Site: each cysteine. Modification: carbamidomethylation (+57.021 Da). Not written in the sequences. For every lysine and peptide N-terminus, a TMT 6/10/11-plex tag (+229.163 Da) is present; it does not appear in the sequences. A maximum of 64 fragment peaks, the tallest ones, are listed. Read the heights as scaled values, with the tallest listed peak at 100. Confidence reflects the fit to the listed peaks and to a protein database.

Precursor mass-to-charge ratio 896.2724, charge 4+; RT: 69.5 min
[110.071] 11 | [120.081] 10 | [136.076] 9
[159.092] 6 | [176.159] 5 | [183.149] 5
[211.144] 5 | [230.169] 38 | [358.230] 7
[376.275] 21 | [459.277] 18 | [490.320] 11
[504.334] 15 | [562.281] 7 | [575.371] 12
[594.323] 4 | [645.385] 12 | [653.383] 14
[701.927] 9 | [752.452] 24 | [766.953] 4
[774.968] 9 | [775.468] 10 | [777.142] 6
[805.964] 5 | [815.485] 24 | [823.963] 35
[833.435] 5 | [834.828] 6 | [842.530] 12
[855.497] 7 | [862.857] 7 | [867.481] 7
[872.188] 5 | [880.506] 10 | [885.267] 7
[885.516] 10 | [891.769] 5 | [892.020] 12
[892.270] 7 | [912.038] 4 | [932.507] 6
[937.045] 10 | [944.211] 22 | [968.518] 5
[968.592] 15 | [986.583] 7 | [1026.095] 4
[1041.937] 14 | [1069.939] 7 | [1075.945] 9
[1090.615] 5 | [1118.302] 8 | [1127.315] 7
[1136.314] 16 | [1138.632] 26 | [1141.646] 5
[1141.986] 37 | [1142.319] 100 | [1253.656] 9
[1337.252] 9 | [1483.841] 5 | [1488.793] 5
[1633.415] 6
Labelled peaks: 136.076 Imm-Y, 230.169 intact tag, 358.230 b2, 376.275 y1, 459.277 b3, 490.320 y2, 645.385 b9^2+, 653.383 y3, 701.927 b10^2+, 752.452 y4, 777.142 b16^3+, 805.964 y10^2+, 815.485 b17^3+, 823.963 b12^2+, 833.435 b7, 855.497 y11^2+, 867.481 y5, 872.188 b19^3+, 880.506 b13^2+, 891.769 precursor-H2O^4+, 892.020 precursor-NH3^4+, 892.270 precursor-NH3^4+ isotope, 912.038 y12^2+, 932.507 b8, 937.045 b14^2+, 944.211 b21^3+, 968.518 y6, 986.583 b15^2+, 1026.095 y14^2+, 1041.937 y22^3+, 1090.615 y15^2+, 1138.632 y8, 1253.656 y9
Suggested sequence: GATPYGGVKLEDLIVKDGLTDVYNK - 0.99
Modifications: only the fixed ones
Elemental formula: C152[13C]16H273N33[15N]4O47
Monoisotopic mass: 3581.0528 Da
Precursor mass error: +2.2 ppm
Share of listed intensity explained: 52%
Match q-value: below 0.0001
Protein match: Acetyl-CoA acetyltransferase, mitochondrial (Acat1, Q8QZT1)
Protein positions: 163-187
Neutral mass: 3581.060 Da

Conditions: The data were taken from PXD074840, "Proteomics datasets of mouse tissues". Sample source (organism): Mus musculus. Recorded for this sample: strain: C57BL/6N; sex: male and female mixed in TMT set. The digest was prepared with trypsin. The spectra come from Orbitrap Exploris 240, and fragmentation was by HCD.